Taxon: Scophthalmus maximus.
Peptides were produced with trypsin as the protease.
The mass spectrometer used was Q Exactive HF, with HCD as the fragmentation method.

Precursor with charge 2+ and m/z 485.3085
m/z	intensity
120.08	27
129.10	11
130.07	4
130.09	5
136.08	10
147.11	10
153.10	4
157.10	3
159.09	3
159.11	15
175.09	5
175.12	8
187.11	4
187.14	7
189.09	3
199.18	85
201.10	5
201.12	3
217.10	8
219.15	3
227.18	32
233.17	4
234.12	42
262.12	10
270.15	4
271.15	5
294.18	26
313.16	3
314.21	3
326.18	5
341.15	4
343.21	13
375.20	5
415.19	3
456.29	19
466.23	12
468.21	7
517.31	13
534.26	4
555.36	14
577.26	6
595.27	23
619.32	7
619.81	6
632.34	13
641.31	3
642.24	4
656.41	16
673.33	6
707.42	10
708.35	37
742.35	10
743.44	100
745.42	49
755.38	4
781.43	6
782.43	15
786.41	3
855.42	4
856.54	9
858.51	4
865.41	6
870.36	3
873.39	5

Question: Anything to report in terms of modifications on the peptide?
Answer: No.

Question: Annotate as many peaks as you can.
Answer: y(1) at 175.12 | y(3) at 343.21 | y(4) at 456.29 | y(5) at 555.36 | y(6) at 656.41 | y(7) at 743.44 | b(2) at 227.18 | b(3) at 314.21 | y(3)-17 at 326.18 | a(2) at 199.18

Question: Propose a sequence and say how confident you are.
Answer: LLSTVLPAR - 0.99
Another precursor seems to contribute: NFLEGDFK, charge 2, m/z 485.24; its peaks: y(1) at 147.11 | b(2) at 262.12 | y(2) at 294.18 | b(3) at 375.20 | y(4) at 466.23 | y(5) at 595.27 | y(6) at 708.35